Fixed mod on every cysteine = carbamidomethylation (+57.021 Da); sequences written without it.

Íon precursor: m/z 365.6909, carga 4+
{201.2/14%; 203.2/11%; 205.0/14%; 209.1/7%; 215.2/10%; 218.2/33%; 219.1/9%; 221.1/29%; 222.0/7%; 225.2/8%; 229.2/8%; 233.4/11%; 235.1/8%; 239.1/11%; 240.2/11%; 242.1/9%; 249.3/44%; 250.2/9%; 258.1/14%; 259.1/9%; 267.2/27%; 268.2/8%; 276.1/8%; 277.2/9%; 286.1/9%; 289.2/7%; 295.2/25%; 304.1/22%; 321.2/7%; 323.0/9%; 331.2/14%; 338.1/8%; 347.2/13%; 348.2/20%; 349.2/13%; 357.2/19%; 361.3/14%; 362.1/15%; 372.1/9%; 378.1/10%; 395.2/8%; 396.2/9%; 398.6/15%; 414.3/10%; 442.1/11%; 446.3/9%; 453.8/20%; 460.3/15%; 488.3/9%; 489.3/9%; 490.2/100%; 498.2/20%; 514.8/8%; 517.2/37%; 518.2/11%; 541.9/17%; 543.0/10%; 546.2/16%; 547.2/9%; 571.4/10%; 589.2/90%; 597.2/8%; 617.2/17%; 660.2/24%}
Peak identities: y2 218.2 | y3 331.2 | y4 460.3 | y5 589.2 | y9^2 541.9 | b2 249.3 | b3 378.1 | a2 221.1
Candidate: TFEHEKVEELAK (very high)
PTMs: none
Formula: C65H102N16O22
Calculated monoisotopic mass: 1458.7355 Da
Precursor mass error: -0.7 ppm
Bond coverage: 6 of 11
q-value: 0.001

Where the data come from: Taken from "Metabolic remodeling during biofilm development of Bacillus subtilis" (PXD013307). Sample species: Bacillus subtilis subsp. subtilis NCIB 3610 = ATCC 6051 = DSM 10. Sample details: strain: NCIB 3610; material: pellicle biofilm cells; time: 32 h. The protease here was trypsin. Dissociation method: HCD. Fragment m/z values are accurate only to about 0.5.